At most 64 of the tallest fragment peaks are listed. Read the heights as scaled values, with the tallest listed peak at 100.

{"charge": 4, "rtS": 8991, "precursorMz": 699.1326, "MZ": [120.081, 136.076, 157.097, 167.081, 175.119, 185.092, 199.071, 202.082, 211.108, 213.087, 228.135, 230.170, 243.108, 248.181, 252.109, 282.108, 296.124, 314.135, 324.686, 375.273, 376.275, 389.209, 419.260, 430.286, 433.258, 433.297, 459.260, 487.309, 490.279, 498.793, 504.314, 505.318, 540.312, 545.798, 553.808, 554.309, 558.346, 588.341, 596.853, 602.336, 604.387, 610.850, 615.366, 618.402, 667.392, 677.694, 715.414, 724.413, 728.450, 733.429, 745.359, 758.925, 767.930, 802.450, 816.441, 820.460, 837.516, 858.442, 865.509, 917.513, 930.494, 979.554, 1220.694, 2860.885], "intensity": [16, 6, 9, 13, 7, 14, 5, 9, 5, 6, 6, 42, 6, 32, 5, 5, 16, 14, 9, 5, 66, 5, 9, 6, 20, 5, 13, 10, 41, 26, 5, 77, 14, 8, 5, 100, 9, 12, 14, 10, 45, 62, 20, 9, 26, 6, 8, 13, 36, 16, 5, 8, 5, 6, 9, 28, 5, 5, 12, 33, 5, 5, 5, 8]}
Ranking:
* (+229.16)-SLQGLHNQLLNSNLDPSEVEK(+229.16) (confidence 99%)
Calculated mass: 2792.5074 Da; Error: -2.2 ppm; Bonds covered: 17 of 20; Protein match: Valine--tRNA ligase (VARS1, P26640); Protein positions: 881-901; Taxon: Homo sapiens; Neutral mass: 2792.501 Da; Cleavage: one end was not made by the enzyme
Peaks accounted for: int PS-CO = 157.097, int PS-H2O = 167.081, int PS = 185.092, int NS = 202.082, int DP = 213.087, int LN = 228.135, whole tag = 230.170, int NQ = 243.108, int HN = 252.109, int PSE-H2O = 296.124, int PSE = 314.135, y1 = 376.275, b2 = 430.286, b6(2+) = 433.258, y6(2+) = 459.260, y2-H2O = 487.309, b7(2+) = 490.279, y2 = 505.318, b8-NH3(2+) = 545.798, b8(2+) = 554.309, b3 = 558.346, b9-NH3(2+) = 602.336, y3 = 604.387, b9(2+) = 610.850, b4 = 615.366, b10(2+) = 667.392, y4-H2O = 715.414, b11(2+) = 724.413, b5 = 728.450, y4 = 733.429, b12-H2O(2+) = 758.925, b12(2+) = 767.930, y5-H2O = 802.450, b13-NH3(2+) = 816.441, y5 = 820.460, a6 = 837.516, b6 = 865.509, y6 = 917.513, b15-NH3(2+) = 930.494, b7 = 979.554, b9 = 1220.694

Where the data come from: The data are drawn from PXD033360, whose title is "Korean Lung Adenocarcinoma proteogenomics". The material is from Homo sapiens. Sample conditions: material: lung tissue; clinical group: never-smoker lung adenocarcinoma without EGFR or ALK alteration; extract: tryptic peptides, high-pH reversed-phase fraction, global proteome; fraction: 22. Cleaved with trypsin. Fragmentation: HCD; instrument: Q Exactive.